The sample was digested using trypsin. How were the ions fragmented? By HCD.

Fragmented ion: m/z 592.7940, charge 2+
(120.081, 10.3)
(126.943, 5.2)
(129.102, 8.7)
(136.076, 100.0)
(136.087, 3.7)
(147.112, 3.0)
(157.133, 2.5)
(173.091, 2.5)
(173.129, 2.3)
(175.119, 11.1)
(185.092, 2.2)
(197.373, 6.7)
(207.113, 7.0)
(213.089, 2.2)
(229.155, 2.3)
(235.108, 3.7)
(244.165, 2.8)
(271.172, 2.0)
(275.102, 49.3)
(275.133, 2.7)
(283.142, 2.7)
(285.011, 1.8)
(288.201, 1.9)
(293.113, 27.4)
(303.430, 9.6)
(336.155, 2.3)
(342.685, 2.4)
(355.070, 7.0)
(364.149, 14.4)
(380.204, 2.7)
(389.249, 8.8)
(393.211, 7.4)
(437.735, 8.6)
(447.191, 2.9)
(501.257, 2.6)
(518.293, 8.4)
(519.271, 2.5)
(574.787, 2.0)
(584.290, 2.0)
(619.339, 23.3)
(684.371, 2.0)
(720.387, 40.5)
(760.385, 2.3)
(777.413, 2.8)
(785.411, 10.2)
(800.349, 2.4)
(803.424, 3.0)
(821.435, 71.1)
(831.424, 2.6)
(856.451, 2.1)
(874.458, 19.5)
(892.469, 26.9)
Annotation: y1 +R at 175.119, y2 +L at 288.201, y3 +T at 389.249, y4 +E at 518.293, y5 +T at 619.339, y6 +T at 720.387, y7 +T at 821.435, y8 +A at 892.469, b2 +[+42.0106]-SY at 293.113, b3 +A at 364.149, y2-NH3 at 271.172, y7-H2O at 803.424, y8-H2O at 874.458, y8-H2O^2 at 437.735, b2-H2O at 275.102, b4-H2O at 447.191, a3 at 336.155, int(AT) at 173.091, int(YA-CO) at 207.113, int(YA) at 235.108, Imm-Y at 136.076
Putative peptide: [+42.0106]-SYATTTETLR
Match confidence: near certain, 99%
Competing matches: n/a
Molecular formula: C50H81N13O20
Bonds covered: 8 of 9